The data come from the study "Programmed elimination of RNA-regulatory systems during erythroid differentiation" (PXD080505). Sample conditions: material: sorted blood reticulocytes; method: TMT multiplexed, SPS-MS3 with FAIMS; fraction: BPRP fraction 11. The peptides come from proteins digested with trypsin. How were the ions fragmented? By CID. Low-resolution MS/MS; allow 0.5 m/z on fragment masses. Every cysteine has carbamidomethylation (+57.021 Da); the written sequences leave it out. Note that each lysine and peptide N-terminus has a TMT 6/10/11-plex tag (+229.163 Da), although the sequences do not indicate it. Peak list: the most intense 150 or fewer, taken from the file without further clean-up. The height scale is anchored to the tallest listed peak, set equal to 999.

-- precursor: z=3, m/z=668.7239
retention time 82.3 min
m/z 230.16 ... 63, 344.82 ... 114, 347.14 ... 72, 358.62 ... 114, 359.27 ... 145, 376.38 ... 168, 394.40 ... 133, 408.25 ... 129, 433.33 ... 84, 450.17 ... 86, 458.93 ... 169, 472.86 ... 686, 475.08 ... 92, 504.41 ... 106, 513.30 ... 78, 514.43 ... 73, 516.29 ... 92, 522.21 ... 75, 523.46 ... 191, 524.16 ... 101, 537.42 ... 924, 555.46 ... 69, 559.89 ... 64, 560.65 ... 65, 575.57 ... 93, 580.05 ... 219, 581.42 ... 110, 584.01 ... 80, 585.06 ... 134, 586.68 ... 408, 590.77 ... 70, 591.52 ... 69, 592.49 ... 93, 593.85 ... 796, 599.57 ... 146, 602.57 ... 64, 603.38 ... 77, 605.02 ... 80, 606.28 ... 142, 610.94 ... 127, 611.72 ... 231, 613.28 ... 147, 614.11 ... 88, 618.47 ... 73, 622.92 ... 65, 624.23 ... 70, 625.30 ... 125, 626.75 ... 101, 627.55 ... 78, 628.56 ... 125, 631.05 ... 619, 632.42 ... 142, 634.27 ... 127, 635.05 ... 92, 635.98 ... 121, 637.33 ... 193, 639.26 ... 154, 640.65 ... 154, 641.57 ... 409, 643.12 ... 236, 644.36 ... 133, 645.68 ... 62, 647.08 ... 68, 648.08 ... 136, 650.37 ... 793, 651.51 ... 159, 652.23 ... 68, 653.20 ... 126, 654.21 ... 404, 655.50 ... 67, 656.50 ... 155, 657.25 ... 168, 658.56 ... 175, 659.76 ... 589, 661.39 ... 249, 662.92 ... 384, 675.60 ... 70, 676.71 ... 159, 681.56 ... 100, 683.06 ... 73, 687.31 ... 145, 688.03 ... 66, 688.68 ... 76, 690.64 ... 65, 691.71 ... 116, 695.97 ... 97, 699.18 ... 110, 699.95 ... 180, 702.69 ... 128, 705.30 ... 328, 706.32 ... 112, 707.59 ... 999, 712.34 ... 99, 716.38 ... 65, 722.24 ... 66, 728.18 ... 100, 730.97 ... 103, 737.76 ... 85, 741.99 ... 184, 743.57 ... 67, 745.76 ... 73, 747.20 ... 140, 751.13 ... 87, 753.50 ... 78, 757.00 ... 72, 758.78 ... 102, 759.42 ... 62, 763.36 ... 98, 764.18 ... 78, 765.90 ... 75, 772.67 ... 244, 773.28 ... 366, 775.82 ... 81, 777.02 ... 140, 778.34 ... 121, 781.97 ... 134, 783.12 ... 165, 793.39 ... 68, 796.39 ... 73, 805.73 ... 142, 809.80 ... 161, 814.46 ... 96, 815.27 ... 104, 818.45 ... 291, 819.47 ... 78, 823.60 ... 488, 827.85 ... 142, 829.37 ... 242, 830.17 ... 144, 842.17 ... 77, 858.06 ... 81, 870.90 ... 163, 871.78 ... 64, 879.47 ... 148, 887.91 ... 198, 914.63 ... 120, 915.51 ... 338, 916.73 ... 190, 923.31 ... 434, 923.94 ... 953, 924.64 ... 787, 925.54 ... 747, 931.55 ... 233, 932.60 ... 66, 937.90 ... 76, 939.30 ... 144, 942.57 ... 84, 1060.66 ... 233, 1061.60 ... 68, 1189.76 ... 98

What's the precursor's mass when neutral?
(m/z − 1.00728) × 3 = 2003.150 Da.

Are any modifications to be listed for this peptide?
No, there is none to report.

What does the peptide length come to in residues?
Residue count: 13.

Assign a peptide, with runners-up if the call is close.
EKVEEILNMLTAR
Probability: 99%

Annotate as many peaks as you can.
347.14: y3; 359.27: b1; 472.86: b4++; 537.42: b5++; 591.52: y5; 593.85: b6++; 641.57: b7-H2O++; 650.37: b7++; 662.92: precursor-H2O+++; 705.30: y6; 706.32: y6 13C; 707.59: b8++; 716.38: b2; 773.28: b9++; 818.45: y7; 819.47: y7 13C; 823.60: y12++; 915.51: b12++; 931.55: y8; 932.60: y8 13C; 1060.66: y9; 1061.60: y9 13C; 1189.76: y10

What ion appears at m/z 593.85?
Peak at m/z 593.85, assigned b6++: the first 6 residues (EKVEEI), charge 2+.

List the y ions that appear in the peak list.
y3, y5, y6, y7, y8, y9, y10 and y12.